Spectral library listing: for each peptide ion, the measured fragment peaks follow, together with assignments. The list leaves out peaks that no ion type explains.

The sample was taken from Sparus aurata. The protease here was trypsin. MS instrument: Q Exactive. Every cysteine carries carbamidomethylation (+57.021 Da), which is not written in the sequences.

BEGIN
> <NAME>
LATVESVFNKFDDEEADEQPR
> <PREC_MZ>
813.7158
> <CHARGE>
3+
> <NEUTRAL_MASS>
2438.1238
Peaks
1) moz: 175.12 | rel: 29 | assignment: y1
2) moz: 185.13 | rel: 38 | assignment: b2
3) moz: 268.16 | rel: 45 | assignment: b3-18
4) moz: 272.17 | rel: 22 | assignment: y2
5) moz: 286.18 | rel: 24 | assignment: b3
6) moz: 316.15 | rel: 100 | assignment: internal VES
7) moz: 529.27 | rel: 44 | assignment: y4
8) moz: 644.30 | rel: 28 | assignment: y5
9) moz: 715.33 | rel: 40 | assignment: y6
10) moz: 844.38 | rel: 32 | assignment: y7
11) moz: 870.38 | rel: 25 | assignment: y14^2+
12) moz: 963.43 | rel: 22 | assignment: y16^2+
13) moz: 973.42 | rel: 26 | assignment: y8
14) moz: 1027.95 | rel: 24 | assignment: y17^2+
15) moz: 1028.45 | rel: 37 | assignment: y17^2+ iso1
16) moz: 1088.44 | rel: 26 | assignment: y9
17) moz: 1203.48 | rel: 32 | assignment: y10
18) moz: 1350.54 | rel: 61 | assignment: y11
END
Probability: 99%